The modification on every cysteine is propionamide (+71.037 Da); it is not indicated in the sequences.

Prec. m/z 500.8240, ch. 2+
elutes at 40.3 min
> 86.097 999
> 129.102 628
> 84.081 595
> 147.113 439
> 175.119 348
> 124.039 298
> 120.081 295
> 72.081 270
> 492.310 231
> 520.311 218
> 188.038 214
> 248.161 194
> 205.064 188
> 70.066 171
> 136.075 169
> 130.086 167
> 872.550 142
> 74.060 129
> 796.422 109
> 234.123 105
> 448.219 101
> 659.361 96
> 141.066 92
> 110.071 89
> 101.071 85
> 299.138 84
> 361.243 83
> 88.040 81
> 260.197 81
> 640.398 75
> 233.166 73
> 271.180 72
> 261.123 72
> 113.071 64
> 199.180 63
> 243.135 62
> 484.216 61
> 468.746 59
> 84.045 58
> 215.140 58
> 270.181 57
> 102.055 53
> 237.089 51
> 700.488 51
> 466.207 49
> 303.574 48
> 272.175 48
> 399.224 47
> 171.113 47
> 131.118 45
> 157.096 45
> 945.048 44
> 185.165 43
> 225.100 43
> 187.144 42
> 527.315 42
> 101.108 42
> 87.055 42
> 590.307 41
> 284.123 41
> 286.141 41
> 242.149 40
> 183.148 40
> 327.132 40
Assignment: KGDLLILTK
P(correct): 99%
Formula: C46H85N11O13
Calculated monoisotopic mass: 999.6328 Da
Mass error: +0.6 ppm
Explained intensity: 47%
Bonds covered: 6 of 8
Organism: Bos taurus
Measured neutral mass: 999.633 Da
Order not fixed by the main ion series: G2-D3
Annotated peaks:
147.113 → y(1)
248.161 → y(2)
361.243 → y(3)
700.488 → y(6)
872.550 → y(8)
527.315 → b(5)
640.398 → b(6)
129.102 → y(1)-H2O
130.086 → y(1)-NH3
284.123 → b(3)-NH3
101.108 → a(1)
492.310 → precursor-NH3^2
286.141 → int. GDL
399.224 → int. GDLL
74.060 → imm(T)
84.081 → imm(K-NH3)
86.097 → imm(L/I)
88.040 → imm(D)

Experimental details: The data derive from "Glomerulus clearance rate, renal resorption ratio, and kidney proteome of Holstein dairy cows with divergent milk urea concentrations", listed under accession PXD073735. Sampled organism(s): Bos taurus. Experimental condition: strain: German Holstein; material: kidney cortex and medulla; medium: total mixed ration, 15% crude protein. Digestion was done with trypsin. Run on Q Exactive HF.